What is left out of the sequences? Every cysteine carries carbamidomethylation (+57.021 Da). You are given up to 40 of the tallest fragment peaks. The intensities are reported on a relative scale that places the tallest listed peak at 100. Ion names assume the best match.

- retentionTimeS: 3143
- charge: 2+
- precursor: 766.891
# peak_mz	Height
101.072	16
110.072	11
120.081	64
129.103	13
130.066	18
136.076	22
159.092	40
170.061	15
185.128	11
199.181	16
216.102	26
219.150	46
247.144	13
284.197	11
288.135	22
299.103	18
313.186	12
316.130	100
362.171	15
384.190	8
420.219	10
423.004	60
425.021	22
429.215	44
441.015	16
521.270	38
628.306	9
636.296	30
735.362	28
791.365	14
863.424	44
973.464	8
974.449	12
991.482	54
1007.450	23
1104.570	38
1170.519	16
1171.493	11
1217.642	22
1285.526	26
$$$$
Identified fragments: nothing assigned
Sequence: not identified
Measured neutral mass: 1531.767 Da

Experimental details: Cleaved with trypsin. These are HCD spectra acquired on Q Exactive.